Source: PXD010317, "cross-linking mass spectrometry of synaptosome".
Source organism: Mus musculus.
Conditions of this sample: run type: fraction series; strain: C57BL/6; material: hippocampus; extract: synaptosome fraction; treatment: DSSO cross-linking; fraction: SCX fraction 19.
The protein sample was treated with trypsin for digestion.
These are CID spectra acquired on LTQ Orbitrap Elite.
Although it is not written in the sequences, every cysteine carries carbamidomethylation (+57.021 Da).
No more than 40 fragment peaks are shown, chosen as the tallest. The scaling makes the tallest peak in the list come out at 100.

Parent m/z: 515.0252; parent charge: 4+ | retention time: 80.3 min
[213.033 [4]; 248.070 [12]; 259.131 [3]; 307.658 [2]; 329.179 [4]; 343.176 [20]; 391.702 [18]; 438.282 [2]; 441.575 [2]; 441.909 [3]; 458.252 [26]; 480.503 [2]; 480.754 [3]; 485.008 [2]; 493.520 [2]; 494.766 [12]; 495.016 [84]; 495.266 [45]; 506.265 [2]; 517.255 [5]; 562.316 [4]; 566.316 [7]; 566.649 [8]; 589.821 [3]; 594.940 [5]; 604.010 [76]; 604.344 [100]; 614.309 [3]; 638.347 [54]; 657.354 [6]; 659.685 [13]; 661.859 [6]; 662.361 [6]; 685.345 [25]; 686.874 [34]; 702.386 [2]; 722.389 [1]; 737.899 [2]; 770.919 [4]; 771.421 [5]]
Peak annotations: y16^3 isotope 604.344, y16^3 604.010, y11^2 638.347, y12^2 686.874, y12^3 458.252, b6 685.345, b6^2 343.176, b7^2 391.702, b2 248.070, y15^3 isotope 566.649, y15^3 566.316, y17^3 657.354, y14^2 isotope 771.421, b4 517.255, y14^2 770.919, b5 614.309, b4^2 259.131, y10^2 589.821, b5^2 307.658, int LRPA 438.282, b13^2 702.386, b14^2 737.899, y13^2 722.389
Possible identities:
1. SCLRPAPPLRPSAALCYK [confident, 99%]
PTMs: only the fixed ones; Molecular formula: C90H149N27O24S2; Theoretical neutral mass: 2056.0710 Da; Backbone bonds with an ion: 10 of 17; Protein match: Rho guanine nucleotide exchange factor 7 (Arhgef7, Q9ES28); Protein positions: 632-649; Order taken from the database: L9-A13, L15-K18